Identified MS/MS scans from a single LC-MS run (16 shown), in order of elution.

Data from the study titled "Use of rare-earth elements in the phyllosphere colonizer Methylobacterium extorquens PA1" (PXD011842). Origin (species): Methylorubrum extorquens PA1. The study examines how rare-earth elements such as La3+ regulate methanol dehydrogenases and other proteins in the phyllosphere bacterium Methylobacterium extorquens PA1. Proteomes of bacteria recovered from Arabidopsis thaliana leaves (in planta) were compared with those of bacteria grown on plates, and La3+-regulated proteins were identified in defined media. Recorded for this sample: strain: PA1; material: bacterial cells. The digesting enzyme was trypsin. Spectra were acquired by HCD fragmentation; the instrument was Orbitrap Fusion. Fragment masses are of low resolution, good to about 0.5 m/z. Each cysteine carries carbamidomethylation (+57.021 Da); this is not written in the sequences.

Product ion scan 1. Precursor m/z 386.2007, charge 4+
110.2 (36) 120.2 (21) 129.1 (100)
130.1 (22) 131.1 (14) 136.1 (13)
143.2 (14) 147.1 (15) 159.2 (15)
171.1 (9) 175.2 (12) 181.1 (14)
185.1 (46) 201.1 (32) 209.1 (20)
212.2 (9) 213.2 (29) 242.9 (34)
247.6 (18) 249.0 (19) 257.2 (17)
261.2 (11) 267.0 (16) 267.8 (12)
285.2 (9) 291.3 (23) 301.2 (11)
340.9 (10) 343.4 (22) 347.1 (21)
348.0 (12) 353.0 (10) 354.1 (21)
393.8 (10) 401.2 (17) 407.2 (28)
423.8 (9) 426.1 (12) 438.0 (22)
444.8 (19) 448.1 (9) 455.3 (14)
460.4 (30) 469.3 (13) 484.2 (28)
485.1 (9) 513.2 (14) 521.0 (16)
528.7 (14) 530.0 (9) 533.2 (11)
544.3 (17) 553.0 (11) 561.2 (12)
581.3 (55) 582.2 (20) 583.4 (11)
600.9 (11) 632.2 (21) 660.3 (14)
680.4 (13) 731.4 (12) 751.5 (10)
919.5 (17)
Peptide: LVEPNTHAVPHGDR
Reliability: almost certain
Backbone bonds with an ion: 9 of 13; Species: Methylorubrum extorquens
What each peak is:
- y1, 175.2
- y3, 347.1
- y4, 484.2
- y4 2+, 242.9
- y5, 581.3
- y6, 680.4
- y6 2+, 340.9
- y7, 751.5
- y8 2+, 444.8
- y11 2+, 600.9
- b2, 213.2
- b10 2+, 530.0
- a2, 185.1
- imm H, 110.2
- y4 13C, 485.1
- y5 13C, 582.2

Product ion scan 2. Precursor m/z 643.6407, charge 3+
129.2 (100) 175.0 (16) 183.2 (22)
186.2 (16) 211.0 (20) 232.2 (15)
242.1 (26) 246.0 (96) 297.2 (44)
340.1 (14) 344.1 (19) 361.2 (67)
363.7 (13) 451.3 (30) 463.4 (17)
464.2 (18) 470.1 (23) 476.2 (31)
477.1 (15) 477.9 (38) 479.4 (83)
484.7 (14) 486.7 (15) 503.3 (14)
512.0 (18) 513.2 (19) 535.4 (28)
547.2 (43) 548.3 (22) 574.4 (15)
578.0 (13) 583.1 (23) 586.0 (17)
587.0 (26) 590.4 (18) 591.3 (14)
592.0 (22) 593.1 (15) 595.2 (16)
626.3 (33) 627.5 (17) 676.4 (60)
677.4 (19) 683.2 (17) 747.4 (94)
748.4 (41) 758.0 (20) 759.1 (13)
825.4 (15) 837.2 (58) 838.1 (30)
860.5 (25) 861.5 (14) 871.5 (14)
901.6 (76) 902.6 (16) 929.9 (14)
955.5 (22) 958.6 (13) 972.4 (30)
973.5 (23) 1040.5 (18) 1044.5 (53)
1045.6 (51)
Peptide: AGQSANRADTPLAEADEGR
Reliability: almost certain
Backbone bonds with an ion: 15 of 18; Species: Methylorubrum extorquens
What each peak is:
- y1, 175.0
- y2, 232.2
- y3, 361.2
- y4, 476.2
- y5, 547.2
- y6, 676.4
- y7, 747.4
- y8, 860.5
- y9 2+, 479.4
- y14 2+, 758.0
- y16 2+, 837.2
- y18 2+, 929.9
- b2, 129.2
- b4, 344.1
- b9, 871.5
- b10, 972.4
- b10 2+, 486.7
- b11 2+, 535.4
- b12 2+, 592.0
- b13 2+, 627.5
- b10-H2O 2+, 477.9
- y6 13C, 677.4
- y7 13C, 748.4
- y8 13C, 861.5
- b10 13C, 973.5

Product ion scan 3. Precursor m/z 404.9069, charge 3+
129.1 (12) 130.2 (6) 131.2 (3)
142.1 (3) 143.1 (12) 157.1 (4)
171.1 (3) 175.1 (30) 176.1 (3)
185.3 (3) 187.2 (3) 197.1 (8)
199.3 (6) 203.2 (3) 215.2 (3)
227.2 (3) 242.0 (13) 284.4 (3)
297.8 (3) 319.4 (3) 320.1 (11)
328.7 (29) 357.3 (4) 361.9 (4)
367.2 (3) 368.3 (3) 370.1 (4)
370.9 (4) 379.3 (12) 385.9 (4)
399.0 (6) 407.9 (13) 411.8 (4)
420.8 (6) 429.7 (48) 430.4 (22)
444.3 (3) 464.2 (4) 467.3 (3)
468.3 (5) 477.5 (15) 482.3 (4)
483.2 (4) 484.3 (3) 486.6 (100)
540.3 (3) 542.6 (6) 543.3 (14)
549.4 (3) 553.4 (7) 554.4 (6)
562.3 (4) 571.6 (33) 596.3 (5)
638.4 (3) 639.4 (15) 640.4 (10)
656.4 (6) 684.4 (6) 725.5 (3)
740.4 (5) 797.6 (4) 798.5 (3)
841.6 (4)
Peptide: AGLLTTPLRDR
Reliability: almost certain
Backbone bonds with an ion: 7 of 10; Species: Methylorubrum extorquens
What each peak is:
- y1, 175.1
- y5, 656.4
- y5 2+, 328.7
- y6 2+, 379.3
- y7 2+, 429.7
- y8 2+, 486.6
- y9 2+, 543.3
- y10 2+, 571.6
- b2, 129.1
- b3, 242.0
- y5-NH3, 639.4
- y8-H2O 2+, 477.5
- y5-H2O 2+ or y5-NH3 2+, 320.1

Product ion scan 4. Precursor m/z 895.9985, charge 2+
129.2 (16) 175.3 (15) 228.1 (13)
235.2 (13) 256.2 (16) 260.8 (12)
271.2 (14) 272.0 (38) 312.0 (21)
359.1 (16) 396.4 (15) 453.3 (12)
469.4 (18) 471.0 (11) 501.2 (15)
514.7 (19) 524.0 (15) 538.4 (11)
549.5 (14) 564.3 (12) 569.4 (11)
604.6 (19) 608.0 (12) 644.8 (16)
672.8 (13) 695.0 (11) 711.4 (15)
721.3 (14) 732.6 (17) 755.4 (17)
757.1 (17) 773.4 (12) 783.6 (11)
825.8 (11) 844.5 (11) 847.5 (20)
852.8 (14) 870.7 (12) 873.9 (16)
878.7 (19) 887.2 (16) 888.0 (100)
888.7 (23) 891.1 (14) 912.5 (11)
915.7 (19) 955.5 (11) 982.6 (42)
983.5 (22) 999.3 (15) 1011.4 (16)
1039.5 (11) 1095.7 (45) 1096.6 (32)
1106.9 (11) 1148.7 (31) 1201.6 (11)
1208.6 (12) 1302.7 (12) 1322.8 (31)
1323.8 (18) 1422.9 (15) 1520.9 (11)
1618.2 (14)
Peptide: GKALVNILHLQNEGER
Reliability: highly likely
Backbone bonds with an ion: 6 of 15; Species: Methylorubrum extorquens
What each peak is:
- y1, 175.3
- y6, 732.6
- y8, 982.6
- y9, 1095.7
- y10, 1208.6
- y11, 1322.8
- b5, 469.4
- parent-H2O 2+, 887.2
- parent-NH3 2+, 888.0
- y8 13C, 983.5
- y9 13C, 1096.6
- y11 13C, 1323.8

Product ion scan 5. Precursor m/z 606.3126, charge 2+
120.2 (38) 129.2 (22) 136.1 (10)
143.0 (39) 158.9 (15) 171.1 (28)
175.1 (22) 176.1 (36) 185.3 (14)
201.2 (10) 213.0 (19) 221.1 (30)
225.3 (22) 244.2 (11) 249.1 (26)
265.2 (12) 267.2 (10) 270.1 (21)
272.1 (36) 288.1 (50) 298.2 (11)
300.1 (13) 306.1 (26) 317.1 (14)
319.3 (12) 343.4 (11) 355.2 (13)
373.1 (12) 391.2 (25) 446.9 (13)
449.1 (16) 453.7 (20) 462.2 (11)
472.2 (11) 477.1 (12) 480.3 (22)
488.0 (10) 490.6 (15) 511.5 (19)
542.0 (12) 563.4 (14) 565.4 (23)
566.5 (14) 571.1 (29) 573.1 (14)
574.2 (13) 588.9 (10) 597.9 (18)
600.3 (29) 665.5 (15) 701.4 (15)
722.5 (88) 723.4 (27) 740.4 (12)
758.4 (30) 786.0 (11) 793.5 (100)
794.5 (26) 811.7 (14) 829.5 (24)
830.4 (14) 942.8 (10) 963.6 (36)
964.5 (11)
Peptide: FTGIAGGQASFR
Reliability: almost certain
Backbone bonds with an ion: 7 of 11
What each peak is:
- y1, 175.1
- y4, 480.3
- y6, 665.5
- y7, 722.5
- y8, 793.5
- y10, 963.6
- b2, 249.1
- b3, 306.1
- b3-H2O, 288.1
- a2, 221.1
- a4 or y3-H2O, 391.2
- y7 13C, 723.4
- y8 13C, 794.5
- y10 13C, 964.5

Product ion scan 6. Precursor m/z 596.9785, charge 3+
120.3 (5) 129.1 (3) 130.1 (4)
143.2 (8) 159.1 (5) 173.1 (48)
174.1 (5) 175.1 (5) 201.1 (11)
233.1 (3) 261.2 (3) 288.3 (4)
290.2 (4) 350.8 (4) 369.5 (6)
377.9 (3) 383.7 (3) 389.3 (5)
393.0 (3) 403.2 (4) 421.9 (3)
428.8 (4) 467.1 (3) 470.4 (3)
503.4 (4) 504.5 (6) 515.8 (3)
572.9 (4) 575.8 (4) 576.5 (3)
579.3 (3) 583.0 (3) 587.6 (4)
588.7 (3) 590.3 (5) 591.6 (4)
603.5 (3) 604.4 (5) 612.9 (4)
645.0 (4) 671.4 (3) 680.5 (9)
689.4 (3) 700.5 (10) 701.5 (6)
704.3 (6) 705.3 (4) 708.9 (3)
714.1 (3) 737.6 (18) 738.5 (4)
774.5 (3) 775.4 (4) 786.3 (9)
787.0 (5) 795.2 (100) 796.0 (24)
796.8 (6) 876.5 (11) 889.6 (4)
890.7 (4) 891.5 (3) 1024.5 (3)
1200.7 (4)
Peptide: TVDSARPTFNPVDTIR
Reliability: almost certain
Backbone bonds with an ion: 7 of 15; Species: Methylorubrum extorquens
What each peak is:
- y1, 175.1
- y3, 389.3
- y5, 603.5
- y6, 700.5
- y13 2+, 737.6
- y14 2+, 795.2
- b2, 201.1
- b4, 403.2
- a2, 173.1
- y14-H2O 2+ or y14-NH3 2+, 786.3

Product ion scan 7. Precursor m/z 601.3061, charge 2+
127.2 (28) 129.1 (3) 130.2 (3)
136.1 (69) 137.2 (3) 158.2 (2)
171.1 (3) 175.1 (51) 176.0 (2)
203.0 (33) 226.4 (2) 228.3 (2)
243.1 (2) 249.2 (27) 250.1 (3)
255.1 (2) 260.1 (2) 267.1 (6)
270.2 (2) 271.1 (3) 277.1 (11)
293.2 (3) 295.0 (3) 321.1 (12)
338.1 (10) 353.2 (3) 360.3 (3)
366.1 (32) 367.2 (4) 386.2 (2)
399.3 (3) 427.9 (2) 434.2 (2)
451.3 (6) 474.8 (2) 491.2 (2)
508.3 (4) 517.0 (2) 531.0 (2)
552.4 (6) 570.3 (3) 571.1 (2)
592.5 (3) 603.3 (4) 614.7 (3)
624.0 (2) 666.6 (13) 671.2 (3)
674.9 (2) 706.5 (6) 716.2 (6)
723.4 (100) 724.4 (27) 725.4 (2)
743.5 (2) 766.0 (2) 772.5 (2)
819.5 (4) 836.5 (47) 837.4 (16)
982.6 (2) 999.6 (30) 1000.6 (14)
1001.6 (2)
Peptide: AMYLGNTIYR
Reliability: almost certain
Backbone bonds with an ion: 5 of 9; Species: Methylorubrum extorquens
What each peak is:
- y4, 552.4
- y5, 666.6
- y6, 723.4
- y7, 836.5
- y8, 999.6
- b2, 203.0
- b3, 366.1
- y2-NH3, 321.1
- y3-NH3, 434.2
- y7-NH3, 819.5
- a5, 508.3
- y1 or a2, 175.1
- y2 or a3, 338.1
- imm Y, 136.1
- b3 13C, 367.2
- y6 13C, 724.4
- y7 13C, 837.4
- y8 13C, 1000.6

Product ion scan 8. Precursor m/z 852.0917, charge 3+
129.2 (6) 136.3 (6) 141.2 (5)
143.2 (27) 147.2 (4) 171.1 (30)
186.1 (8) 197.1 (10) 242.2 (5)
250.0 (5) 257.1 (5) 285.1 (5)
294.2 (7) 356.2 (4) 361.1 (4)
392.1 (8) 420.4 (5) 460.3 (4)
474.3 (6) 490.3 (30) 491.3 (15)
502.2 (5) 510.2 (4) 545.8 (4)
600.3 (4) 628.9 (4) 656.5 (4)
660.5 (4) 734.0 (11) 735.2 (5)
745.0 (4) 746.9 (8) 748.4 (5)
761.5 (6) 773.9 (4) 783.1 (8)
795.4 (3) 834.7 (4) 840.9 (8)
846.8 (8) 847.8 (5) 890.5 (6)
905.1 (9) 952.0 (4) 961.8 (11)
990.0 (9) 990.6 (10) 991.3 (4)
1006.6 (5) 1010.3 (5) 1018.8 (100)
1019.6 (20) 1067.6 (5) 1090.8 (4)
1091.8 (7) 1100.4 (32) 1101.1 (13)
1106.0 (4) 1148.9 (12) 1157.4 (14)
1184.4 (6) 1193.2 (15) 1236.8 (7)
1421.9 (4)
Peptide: VAANYGGNDEAANAFKAETGIPVFK
Reliability: almost certain
Backbone bonds with an ion: 17 of 24
What each peak is:
- y1, 147.2
- y2, 294.2
- y3 2+, 197.1
- y4, 490.3
- y6, 660.5
- y7, 761.5
- y8, 890.5
- y11, 1236.8
- y13, 1421.9
- y14 2+, 746.9
- y18 2+, 961.8
- y19 2+, 990.0
- y20 2+, 1018.8
- y21 2+, 1100.4
- y22 2+, 1157.4
- b2, 171.1
- b3, 242.2
- b4, 356.2
- b10, 991.3
- y1-H2O, 129.2
- b5-NH3, 502.2
- a2, 143.2

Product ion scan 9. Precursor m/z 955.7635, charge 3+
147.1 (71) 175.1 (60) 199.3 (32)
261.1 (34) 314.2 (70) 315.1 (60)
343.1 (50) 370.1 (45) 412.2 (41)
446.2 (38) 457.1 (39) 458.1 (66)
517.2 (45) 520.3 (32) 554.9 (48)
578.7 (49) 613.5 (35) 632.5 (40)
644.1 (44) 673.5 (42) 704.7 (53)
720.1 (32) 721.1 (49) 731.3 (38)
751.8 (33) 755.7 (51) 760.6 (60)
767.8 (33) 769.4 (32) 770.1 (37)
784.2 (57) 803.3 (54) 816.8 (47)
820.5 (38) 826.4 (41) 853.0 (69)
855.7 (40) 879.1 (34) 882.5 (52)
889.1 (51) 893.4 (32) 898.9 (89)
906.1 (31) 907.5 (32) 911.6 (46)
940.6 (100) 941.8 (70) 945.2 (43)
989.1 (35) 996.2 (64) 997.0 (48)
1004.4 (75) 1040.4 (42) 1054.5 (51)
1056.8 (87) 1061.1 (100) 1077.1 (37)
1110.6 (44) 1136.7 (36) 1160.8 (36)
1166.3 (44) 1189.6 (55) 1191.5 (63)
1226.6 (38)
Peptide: VGAGEAFLLQGGDCAESFDEHSADNIR
Reliability: highly likely
Backbone bonds with an ion: 6 of 26
What each peak is:
- y9, 1056.8
- y17 2+, 940.6
- y19 2+, 1061.1
- y21 2+, 1191.5
- y22 2+, 1226.6
- b7, 632.5

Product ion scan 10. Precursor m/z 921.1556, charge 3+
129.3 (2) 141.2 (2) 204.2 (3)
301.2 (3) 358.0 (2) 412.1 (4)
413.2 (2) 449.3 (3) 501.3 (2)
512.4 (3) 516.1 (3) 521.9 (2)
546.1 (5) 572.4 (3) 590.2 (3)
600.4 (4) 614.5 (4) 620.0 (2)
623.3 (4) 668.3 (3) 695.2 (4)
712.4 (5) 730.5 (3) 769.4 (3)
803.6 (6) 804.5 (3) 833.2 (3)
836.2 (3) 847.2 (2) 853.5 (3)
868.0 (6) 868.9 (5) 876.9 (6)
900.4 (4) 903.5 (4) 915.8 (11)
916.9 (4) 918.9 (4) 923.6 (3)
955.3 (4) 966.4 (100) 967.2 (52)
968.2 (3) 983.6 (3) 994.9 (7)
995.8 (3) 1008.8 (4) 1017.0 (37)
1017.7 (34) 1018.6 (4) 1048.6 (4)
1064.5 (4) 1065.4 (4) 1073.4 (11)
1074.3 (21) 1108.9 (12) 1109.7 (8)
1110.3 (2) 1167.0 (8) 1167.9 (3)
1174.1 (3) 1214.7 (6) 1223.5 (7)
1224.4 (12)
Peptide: TSQNDALTPVEAPAEAVVAPADLVARR
Reliability: highly likely
Backbone bonds with an ion: 7 of 26; Species: Methylorubrum extorquens
What each peak is:
- y4, 501.3
- y11, 1167.0
- y17 2+, 868.0
- y19 2+, 966.4
- y21 2+, 1073.4
- y22 2+, 1108.9
- b5, 546.1
- b22 2+, 1074.3
- b21 2+ or y20 2+, 1017.0
- y11 13C, 1167.9

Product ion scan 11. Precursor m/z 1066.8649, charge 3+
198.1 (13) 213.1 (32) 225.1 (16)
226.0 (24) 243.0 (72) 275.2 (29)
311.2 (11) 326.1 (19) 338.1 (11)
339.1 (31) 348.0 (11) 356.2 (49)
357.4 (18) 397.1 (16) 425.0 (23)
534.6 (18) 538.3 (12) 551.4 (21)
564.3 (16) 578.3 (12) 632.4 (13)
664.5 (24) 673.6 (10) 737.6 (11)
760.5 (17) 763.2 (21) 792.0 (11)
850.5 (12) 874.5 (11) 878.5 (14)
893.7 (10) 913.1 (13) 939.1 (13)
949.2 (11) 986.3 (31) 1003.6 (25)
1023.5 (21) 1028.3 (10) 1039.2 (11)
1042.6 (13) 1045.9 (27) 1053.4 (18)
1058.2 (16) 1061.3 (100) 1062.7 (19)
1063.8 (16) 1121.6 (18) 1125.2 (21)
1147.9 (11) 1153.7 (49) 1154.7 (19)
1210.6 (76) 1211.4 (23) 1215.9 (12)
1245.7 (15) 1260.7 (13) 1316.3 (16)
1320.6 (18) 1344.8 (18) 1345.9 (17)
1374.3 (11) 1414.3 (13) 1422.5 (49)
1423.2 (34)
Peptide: QNLPDLVLGNEEGNDFVVENKDIELEAGK
Reliability: highly likely
Backbone bonds with an ion: 12 of 28
What each peak is:
- y3, 275.2
- y8, 874.5
- y11, 1245.7
- y12, 1344.8
- y17 2+, 939.1
- y18 2+, 1003.6
- y20 2+, 1125.2
- y21 2+, 1153.7
- y24 2+, 1316.3
- y26 2+, 1422.5
- y27 3+, 986.3
- b2, 243.0
- b3, 356.2
- b16 2+, 878.5
- b2-H2O, 225.1
- b2-NH3, 226.0
- b3-H2O, 338.1
- b3-NH3, 339.1
- y12 13C, 1345.9

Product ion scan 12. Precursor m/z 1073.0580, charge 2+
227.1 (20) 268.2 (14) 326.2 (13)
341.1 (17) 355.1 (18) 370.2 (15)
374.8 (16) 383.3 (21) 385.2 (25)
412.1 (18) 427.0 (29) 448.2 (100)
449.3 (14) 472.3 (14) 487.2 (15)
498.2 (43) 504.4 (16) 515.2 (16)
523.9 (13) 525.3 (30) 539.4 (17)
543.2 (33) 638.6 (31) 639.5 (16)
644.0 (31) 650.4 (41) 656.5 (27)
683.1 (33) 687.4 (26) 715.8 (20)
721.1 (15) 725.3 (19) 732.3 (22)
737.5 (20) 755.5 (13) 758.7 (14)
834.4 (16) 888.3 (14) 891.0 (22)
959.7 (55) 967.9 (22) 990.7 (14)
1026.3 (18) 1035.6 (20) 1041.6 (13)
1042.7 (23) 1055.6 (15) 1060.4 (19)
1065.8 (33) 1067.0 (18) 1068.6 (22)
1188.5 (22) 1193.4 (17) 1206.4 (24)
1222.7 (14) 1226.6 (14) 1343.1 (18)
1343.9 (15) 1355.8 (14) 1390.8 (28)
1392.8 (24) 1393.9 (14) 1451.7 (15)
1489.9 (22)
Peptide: AGETLALVSDAGTPLVSDPGFK
Reliability: highly likely
Backbone bonds with an ion: 9 of 21
What each peak is:
- y4, 448.2
- y6, 650.4
- y9, 959.7
- y10, 1060.4
- y12, 1188.5
- y14, 1390.8
- y15, 1489.9
- b5, 472.3
- b6, 543.2
- b7, 656.5
- b8, 755.5
- b4-H2O, 341.1
- b6-H2O, 525.3
- b7-H2O, 638.6
- b8-H2O, 737.5
- y4 13C, 449.3
- b7-H2O 13C, 639.5

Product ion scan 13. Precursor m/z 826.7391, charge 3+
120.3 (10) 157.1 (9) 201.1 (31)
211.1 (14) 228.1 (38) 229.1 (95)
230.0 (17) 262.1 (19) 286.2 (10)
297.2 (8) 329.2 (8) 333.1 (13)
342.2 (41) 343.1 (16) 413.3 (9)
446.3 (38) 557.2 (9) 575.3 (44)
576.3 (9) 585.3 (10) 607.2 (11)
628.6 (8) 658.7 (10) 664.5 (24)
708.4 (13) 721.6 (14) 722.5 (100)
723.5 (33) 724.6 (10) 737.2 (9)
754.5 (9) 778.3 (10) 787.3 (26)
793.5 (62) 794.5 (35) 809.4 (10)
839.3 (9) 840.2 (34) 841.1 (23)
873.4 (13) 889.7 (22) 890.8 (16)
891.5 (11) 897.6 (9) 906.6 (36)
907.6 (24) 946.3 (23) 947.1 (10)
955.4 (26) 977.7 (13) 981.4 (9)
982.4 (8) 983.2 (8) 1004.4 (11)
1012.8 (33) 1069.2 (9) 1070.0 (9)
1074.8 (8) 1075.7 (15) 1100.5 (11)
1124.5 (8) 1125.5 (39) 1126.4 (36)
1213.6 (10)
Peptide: VELIDGAYHDVDSSALAFEIASR
Reliability: highly likely
Backbone bonds with an ion: 15 of 22; Species: Methylorubrum extorquens
What each peak is:
- y2, 262.1
- y3, 333.1
- y4, 446.3
- y5, 575.3
- y6, 722.5
- y7, 793.5
- y8, 906.6
- y9, 977.7
- y15 2+, 809.4
- y18 2+, 955.4
- y19 2+, 1012.8
- y20 2+, 1069.2
- y21 2+, 1125.5
- b2, 229.1
- b3, 342.2
- b11 2+, 607.2
- b12 2+, 664.5
- b15 2+, 787.3
- y1-H2O, 157.1
- b2-H2O, 211.1
- a2, 201.1
- b10 2+ or y5-H2O, 557.2
- imm F, 120.3
- y6 13C, 723.5
- y7 13C, 794.5
- y8 13C, 907.6

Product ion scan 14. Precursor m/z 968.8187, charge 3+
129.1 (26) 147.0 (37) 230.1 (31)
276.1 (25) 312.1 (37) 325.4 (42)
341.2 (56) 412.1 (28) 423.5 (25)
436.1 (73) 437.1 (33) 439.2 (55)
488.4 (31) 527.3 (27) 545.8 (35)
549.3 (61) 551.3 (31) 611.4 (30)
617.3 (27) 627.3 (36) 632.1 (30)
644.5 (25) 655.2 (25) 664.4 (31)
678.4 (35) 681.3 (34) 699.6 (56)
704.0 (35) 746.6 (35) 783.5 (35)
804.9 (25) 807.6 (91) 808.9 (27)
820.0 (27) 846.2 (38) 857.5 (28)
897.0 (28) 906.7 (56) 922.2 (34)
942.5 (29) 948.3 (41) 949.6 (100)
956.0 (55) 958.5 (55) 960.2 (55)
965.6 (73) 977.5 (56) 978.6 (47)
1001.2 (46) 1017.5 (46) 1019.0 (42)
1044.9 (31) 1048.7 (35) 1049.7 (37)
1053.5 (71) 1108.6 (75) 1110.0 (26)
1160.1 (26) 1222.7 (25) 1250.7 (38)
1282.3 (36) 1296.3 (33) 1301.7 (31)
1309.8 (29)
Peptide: RALPLLDLTDLSDACTTAAVEELCEK
Reliability: almost certain
Backbone bonds with an ion: 15 of 25; Species: Methylorubrum extorquens
What each peak is:
- y1, 147.0
- y2, 276.1
- y3, 436.1
- y4, 549.3
- y5, 678.4
- y6, 807.6
- y8, 977.5
- y9, 1048.7
- y11, 1250.7
- b3, 341.2
- b5, 551.3
- b6, 664.4
- b10, 1108.6
- b11 2+, 611.4
- b12 2+, 655.2
- b20 2+, 1049.7
- a1 or y1-H2O, 129.1

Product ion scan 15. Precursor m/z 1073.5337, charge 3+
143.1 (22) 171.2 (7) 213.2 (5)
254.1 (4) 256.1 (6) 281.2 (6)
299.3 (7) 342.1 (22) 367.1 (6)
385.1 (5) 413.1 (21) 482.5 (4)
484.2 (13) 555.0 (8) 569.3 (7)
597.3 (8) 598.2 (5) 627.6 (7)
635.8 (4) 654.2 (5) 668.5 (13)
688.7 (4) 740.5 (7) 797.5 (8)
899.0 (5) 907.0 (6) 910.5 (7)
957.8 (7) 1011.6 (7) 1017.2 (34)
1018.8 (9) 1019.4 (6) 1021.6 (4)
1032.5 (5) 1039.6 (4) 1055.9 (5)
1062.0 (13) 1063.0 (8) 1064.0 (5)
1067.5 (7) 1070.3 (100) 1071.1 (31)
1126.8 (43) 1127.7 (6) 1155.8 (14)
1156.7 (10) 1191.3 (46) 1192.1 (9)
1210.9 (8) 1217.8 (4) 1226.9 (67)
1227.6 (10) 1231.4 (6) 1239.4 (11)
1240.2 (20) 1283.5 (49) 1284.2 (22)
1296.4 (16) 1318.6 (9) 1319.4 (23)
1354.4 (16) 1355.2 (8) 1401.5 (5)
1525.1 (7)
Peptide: AVPDEAALAELPEEERFVSEISATQVFDR
Reliability: highly likely
Backbone bonds with an ion: 9 of 28
What each peak is:
- y17 2+, 1021.6
- y18 2+, 1070.3
- y19 2+, 1126.8
- y20 2+, 1191.3
- y21 2+, 1226.9
- y22 2+, 1283.5
- y23 2+, 1318.6
- y24 2+, 1354.4
- y27 3+, 1017.2
- b2, 171.2
- b7, 654.2
- y21-H2O 2+, 1217.8
- a2, 143.1
- a5 or b10 2+, 484.2

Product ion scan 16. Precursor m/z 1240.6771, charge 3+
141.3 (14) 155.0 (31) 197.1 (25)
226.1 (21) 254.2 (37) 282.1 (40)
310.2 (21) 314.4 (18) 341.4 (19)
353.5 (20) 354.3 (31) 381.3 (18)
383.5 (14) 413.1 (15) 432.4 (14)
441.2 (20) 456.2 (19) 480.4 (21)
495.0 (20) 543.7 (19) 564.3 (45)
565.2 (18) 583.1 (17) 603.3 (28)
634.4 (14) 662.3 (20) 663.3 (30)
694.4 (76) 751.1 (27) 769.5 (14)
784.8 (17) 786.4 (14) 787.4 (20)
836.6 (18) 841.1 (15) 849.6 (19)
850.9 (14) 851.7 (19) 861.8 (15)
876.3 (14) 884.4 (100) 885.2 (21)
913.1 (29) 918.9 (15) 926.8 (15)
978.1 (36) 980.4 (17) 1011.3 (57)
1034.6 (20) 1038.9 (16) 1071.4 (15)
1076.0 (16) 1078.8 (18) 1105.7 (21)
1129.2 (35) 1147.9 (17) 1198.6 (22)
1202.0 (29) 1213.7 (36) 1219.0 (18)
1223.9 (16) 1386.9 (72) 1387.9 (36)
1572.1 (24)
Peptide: VDVHIVPSEVAPTGIGEPGVPVLAPAIANAVFAATGQR
Reliability: highly likely
Backbone bonds with an ion: 14 of 37
What each peak is:
- y6, 603.3
- y8, 849.6
- y10, 1034.6
- y11, 1105.7
- y12, 1219.0
- y14, 1386.9
- y18 2+, 884.4
- b3, 314.4
- b4 2+, 226.1
- b5, 564.3
- b6, 663.3
- b16, 1572.1
- b17 2+, 850.9
- b22 2+, 1076.0
- b2-H2O, 197.1
- b16 2+ or y16 2+, 786.4
- b5 13C, 565.2
- y14 13C, 1387.9